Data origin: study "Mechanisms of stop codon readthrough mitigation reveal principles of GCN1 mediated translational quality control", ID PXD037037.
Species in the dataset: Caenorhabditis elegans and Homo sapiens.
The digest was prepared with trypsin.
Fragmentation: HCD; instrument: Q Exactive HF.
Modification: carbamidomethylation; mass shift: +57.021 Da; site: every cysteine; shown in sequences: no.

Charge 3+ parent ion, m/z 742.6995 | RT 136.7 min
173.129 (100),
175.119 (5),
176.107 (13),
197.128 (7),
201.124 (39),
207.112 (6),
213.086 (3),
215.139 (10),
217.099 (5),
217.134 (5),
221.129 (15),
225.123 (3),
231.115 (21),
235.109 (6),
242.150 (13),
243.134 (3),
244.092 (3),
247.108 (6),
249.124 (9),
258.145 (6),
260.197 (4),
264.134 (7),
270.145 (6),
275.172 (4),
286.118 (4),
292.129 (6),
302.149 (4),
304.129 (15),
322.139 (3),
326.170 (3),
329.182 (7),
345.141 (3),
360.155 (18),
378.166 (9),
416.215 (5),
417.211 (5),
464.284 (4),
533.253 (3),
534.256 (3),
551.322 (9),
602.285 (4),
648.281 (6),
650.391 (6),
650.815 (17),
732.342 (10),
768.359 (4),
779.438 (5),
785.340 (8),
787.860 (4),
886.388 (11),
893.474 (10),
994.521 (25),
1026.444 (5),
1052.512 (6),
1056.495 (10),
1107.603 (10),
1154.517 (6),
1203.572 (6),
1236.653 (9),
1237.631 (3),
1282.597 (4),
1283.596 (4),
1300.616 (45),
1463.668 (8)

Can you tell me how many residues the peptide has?
Residues: 19.

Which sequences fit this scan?
1. TVFSSLQYPFGLTHDEEQK (0.99)

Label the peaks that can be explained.
a(2) 173.129; internal LT-18 197.128; b(2) 201.124; internal FS-28 207.112; internal LT 215.139; internal FS-18 217.099; internal FS 235.109; internal LQ 242.150; y(2)-17 258.145; internal QY-28 264.134; y(2) 275.172; internal QY 292.129; internal PFG 302.149; internal FSS-18 304.129; internal FSS 322.139; internal SLQ 329.182; internal SSLQ 416.215; b(4)-18 417.211; y(4) 533.253; y(10)(2+) 602.285; y(5) 648.281; y(11)(2+) 650.815; y(12)(2+) 732.342; y(6) 785.340; y(13)-17(2+) 787.860; y(7) 886.388; y(9) 1056.495; y(10) 1203.572; y(11)-18 1282.597; y(11)-17 1283.596; y(11) 1300.616; y(12) 1463.668

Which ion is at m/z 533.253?
That peak, m/z 533.253, is y(4): the last 4 residues (EEQK), charge 1+.

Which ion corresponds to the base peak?
m/z 173.129 corresponds to a(2), i.e. the first 2 residues (TV), charge 1+, minus CO.

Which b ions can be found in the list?
b2.

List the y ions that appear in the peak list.
y2, y4, y5, y6, y7, y9, y10, y11 and y12.